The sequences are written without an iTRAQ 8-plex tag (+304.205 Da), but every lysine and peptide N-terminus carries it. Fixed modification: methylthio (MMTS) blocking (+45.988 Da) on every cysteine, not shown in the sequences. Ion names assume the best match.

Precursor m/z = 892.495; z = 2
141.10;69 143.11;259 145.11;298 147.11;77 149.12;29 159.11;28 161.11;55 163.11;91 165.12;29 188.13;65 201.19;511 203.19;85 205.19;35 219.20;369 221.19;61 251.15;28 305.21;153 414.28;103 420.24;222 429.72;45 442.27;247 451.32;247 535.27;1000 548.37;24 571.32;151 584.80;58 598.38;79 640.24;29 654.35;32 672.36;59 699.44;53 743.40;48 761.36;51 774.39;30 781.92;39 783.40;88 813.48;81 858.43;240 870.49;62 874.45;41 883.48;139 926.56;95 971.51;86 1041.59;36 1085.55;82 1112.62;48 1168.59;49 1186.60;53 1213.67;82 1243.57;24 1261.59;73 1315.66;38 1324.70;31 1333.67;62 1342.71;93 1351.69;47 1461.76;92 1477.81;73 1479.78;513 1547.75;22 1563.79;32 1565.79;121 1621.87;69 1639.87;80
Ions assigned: 305.21 (cleaved tag) | 414.28 (a1) | 429.72 (b5^2) | 442.27 (b1) | 451.32 (y1) | 571.32 (b2) | 584.80 (b8-18^2) | 598.38 (y2) | 654.35 (b3-18) | 672.36 (b3) | 699.44 (y3) | 743.40 (b4) | 813.48 (y4) | 858.43 (b5) | 883.48 (parent-18^2) | 926.56 (y5) | 971.51 (b6) | 1041.59 (y6) | 1085.55 (b7) | 1112.62 (y7) | 1168.59 (b8-18) | 1186.60 (b8) | 1213.67 (y8) | 1315.66 (b9-18) | 1324.70 (y9-18) | 1333.67 (b9) | 1342.71 (y9)
Top hit: HETADINTFK
Confidence in the match: confident
PTMs: only the fixed ones
Elemental formula: C65[13C]14H126N20[15N]2O24
Calculated monoisotopic mass: 1782.9726 Da
Matched intensity: 34%
Cleavages seen: 9 of 9
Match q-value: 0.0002

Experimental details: The study covers Lupinus albus and Lupinus mutabilis. The sample: material: embryonic axes; time: 96 h in vitro culture; medium: Heller medium. Protease for the digest: trypsin. Note that the instrument was Q Exactive.